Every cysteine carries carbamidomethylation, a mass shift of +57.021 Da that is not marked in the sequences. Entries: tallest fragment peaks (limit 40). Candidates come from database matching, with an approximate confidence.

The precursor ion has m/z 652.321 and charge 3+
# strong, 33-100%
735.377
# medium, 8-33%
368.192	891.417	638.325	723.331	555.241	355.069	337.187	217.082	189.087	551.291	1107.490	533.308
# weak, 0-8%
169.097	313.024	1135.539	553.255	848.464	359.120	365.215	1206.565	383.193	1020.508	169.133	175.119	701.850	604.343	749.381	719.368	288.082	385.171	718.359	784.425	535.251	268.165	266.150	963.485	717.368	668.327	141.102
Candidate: SEPAPAPVADGDIPSQFTR
Conf.: almost certain
Modifications: none
Chemical formula: C85H131N23O30
Calculated monoisotopic mass: 1953.9432 Da
Bonds covered: 12 of 18
Taxon: Homo sapiens
Explained peaks:
141.10: int PA-CO
169.10: int PA
175.12: y1
189.09: a2
217.08: b2
266.15: int PAP
268.17: int APV
288.08: int DGD
337.19: int PAPA
359.12: int ADGD
365.22: int PAPV
368.19: y6²⁺
383.19: int PVAD
385.17: b4
533.31: int PAPAPV
535.25: b6-H2O
551.29: y4
553.26: b6
555.24: int PVADGD
638.33: y5
701.85: y13²⁺
717.37: y6-H2O
735.38: y6
749.38: b8
848.46: y7
963.49: y8
1020.51: y9
1107.49: b12
1135.54: y10
1206.57: y11

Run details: In terms of species, the sample is from Homo sapiens. Which fragmentation method? HCD.